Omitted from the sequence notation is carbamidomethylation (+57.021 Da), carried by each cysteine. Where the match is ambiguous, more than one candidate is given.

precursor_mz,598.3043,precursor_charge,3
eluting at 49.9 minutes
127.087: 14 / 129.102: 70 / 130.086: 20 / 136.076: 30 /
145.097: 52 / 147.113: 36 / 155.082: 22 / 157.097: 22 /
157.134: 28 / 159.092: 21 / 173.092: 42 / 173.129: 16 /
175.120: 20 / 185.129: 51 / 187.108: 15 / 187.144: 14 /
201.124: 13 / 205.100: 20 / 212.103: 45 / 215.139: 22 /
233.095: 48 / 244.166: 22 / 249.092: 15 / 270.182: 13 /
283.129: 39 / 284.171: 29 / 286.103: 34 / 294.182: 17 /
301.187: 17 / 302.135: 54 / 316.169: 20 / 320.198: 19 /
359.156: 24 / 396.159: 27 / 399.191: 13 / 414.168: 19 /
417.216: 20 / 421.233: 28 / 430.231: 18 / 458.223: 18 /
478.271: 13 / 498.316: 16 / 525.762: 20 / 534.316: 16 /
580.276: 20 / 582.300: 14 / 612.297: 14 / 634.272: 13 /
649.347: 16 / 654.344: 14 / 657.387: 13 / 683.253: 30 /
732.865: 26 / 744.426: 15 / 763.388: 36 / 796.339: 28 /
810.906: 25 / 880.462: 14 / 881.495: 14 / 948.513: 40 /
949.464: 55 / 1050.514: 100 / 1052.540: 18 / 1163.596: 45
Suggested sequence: ATGVSDVITWNDIHHK (confidence 99%)
Elemental formula: C79H121N23O25
Calculated mass: 1791.8904 Da
Precursor error: +0.4 ppm
Explained intensity: 54%
Source protein: E3 ubiquitin-protein ligase DTX3L (Dtx3l, Q3UIR3)
Location: 702-717
Species: Mus musculus
Observed mass: 1791.891 Da
Stretches of unproven order: A1-T2, G3-V4, S5-V7
What each peak is: 129.102 (y1-H2O) | 130.086 (y1-NH3) | 145.097 (a2) | 147.113 (y1) | 155.082 (b2-H2O) | 157.097 (int. GV) | 159.092 (immonium W) | 173.092 (b2) | 187.108 (int. VS) | 187.144 (int. IT-CO) | 212.103 (b3-H2O) | 215.139 (int. IT) | 284.171 (y2) | 302.135 (int. VSD) | 316.169 (y5-H2O^2) | 359.156 (int. GVSD) | 421.233 (y3) | 525.762 (y8^2) | 534.316 (y4) | 582.300 (y9^2) | 612.297 (b7-H2O) | 649.347 (y5) | 732.865 (y12^2) | 763.388 (y6) | 810.906 (y14^2) | 949.464 (y7) | 1050.514 (y8) | 1163.596 (y9)

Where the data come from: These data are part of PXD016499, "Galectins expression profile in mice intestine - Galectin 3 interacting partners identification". The sample was prepared from Mus musculus. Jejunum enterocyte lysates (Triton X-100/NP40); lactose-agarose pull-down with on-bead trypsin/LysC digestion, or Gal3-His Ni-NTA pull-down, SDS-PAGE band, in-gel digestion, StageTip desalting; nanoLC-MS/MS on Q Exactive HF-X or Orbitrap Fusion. Recorded for this sample: strain: C57BL/6; material: jejunum enterocytes. Cleaved with trypsin. These are HCD spectra.